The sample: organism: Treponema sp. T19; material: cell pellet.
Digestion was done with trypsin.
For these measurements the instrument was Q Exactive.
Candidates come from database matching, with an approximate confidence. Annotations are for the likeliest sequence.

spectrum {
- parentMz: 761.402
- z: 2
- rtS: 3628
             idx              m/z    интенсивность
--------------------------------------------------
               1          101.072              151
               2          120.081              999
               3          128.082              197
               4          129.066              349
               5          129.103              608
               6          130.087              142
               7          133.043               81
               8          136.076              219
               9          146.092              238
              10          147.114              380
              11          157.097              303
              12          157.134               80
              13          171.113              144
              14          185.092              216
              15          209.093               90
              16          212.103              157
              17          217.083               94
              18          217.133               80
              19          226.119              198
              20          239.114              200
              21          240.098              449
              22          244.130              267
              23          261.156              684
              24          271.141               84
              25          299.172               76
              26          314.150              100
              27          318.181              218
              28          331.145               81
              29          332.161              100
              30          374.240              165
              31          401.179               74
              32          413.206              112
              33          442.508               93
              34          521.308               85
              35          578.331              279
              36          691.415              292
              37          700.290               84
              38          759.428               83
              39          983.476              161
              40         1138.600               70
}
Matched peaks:
mz,ion
147.11,y1+
261.16,y2+
374.24,y3+
521.31,y4+
578.33,y5+
691.42,y6+
129.10,y1-H2O+
130.09,y1-NH3+
244.13,y2-NH3+
239.11,b2-H2O+
240.10,b2-NH3+
700.29,b7-H2O+
983.48,b10-H2O+
101.07,a1+
171.11,GI internal
217.08,TD internal
318.18,LGF internal
120.08,imm. F
Call: QQTDTSGILGFINK
ID confidence: probable
Theoretical neutral mass: 1520.7835 Da
Explained intensity: 64%
Bonds covered: 6 of 13
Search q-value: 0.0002
Neutral mass: 1520.789 Da